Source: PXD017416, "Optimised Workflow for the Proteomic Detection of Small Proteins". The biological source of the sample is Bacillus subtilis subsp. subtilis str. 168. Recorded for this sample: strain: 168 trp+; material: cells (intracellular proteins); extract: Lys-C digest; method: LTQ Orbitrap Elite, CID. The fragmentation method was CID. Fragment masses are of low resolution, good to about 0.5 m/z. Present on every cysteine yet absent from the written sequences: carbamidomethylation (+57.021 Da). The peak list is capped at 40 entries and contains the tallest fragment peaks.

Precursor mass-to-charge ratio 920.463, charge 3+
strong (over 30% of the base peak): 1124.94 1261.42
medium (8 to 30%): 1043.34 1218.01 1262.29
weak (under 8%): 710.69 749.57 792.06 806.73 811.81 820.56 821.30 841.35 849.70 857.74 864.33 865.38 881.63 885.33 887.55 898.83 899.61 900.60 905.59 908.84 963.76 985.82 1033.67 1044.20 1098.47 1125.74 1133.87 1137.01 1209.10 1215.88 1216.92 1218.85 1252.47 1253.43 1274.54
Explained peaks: y7 749.57, y9 +VD 963.76, y13 2+ 710.69, y15 2+ +GY 820.56, y18 2+ +NES 985.82, y19 2+ +D 1043.34, y20 2+ +Y 1124.94, y21 2+ +W 1218.01, y22 2+ +S 1261.42, b20 2+ 1133.87, b7-NH3 887.55
Best candidate: [Delta:H(2)C(2)]-VISWYDNESGYSNRVVDLAAYIAK (0.75)
Measured neutral mass: 2758.367 Da